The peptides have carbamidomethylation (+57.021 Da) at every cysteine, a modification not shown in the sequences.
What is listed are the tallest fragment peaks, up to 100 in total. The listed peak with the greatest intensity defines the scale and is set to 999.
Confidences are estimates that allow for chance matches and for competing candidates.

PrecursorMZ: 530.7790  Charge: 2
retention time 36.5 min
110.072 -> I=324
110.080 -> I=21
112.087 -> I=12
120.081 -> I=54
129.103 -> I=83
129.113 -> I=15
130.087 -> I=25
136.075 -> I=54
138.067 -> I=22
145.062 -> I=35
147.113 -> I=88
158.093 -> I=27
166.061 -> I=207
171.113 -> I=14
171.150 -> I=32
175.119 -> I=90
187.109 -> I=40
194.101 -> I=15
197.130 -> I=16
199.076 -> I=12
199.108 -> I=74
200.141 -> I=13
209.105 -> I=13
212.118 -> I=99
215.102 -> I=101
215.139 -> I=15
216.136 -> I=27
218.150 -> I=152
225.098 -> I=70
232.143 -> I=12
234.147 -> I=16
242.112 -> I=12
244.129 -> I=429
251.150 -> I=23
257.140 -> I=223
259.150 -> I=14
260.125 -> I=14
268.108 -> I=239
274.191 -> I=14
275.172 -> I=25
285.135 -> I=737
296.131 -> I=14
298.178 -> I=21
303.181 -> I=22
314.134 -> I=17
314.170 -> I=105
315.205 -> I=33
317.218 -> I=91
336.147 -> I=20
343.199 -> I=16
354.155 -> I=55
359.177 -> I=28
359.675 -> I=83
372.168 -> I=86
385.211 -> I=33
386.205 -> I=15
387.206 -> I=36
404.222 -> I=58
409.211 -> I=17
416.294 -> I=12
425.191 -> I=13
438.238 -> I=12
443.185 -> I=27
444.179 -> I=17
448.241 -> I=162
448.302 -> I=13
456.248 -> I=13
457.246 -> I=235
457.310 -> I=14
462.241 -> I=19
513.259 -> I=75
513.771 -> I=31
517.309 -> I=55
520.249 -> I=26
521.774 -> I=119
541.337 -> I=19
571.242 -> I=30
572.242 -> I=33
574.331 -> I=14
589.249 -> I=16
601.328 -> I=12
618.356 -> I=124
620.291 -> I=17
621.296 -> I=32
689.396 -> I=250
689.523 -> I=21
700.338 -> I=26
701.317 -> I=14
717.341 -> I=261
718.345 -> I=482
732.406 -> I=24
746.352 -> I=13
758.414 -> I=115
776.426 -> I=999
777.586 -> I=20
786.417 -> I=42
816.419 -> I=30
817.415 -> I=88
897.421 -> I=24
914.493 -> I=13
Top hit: FHSATLTAGR (99%)
PTMs: none
Bond coverage: 9 of 9
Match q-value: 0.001
Residues the ladder does not order: none
Peak labels:
Imm-H: 110.072
Imm-R-NH3: 112.087
Imm-F: 120.081
Imm-R: 129.113
y1-NH3: 158.093
y1: 175.119
int(TL-H2O): 197.130
int(TL): 215.139
int(HS): 225.098
y2: 232.143
int(SAT-H2O): 242.112
a2: 257.140
int(SAT): 260.125
b2: 285.135
y3: 303.181
int(LTAG): 343.199
b3-H2O: 354.155
b3: 372.168
y4: 404.222
b4-H2O: 425.191
y9-H2O++: 448.241
y9++: 457.246
y5: 517.309
p-H2O++: 521.774
y6-NH3: 601.328
y6: 618.356
y7: 689.396
y8-H2O: 758.414
y8: 776.426

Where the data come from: Peptides were generated by digestion with trypsin. Fragmentation by HCD.